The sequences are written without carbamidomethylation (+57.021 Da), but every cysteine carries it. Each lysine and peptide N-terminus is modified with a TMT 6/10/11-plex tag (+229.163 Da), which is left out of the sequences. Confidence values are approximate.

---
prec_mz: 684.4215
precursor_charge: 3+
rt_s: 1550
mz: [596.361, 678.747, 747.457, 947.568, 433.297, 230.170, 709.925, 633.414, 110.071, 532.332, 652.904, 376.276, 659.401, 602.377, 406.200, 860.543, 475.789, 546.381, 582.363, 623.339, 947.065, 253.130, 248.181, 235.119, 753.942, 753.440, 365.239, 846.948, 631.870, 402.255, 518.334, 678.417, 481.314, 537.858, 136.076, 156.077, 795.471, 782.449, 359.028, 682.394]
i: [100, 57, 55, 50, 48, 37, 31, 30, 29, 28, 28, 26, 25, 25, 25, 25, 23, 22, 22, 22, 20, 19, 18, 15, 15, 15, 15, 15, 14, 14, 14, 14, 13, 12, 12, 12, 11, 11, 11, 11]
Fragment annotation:
  230.170 tag ion
  376.276 y(1)
  402.255 b(3)^2
  433.297 y(2)
  475.789 b(4)^2
  532.332 b(5)^2
  546.381 y(3)
  596.361 b(6)^2
  633.414 y(4)
  652.904 b(7)^2
  678.417 precursor-H2O^3
  678.747 precursor-NH3^3
  709.925 b(8)^2
  747.457 y(5)
  753.440 b(9)^2
  753.942 b(9)^2+i
  860.543 y(6)
Proposed sequence: SKEFLQINSLGK (very strong)
Modified residues: only the fixed ones; Elemental formula: C85[13C]12H162N19[15N]3O25; Calculated monoisotopic mass: 2050.2395 Da; Bonds covered: 9 of 11; Neutral mass: 2050.243 Da

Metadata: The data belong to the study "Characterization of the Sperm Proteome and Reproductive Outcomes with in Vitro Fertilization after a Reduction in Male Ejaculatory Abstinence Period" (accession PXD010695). Biological source: Homo sapiens. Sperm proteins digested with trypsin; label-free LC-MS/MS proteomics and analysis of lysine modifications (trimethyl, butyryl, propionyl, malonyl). Sample details: material: sperm from semen; clinical group: normal. Proteolytic enzyme: trypsin. Fragment spectra were generated by HCD and measured on Orbitrap Fusion.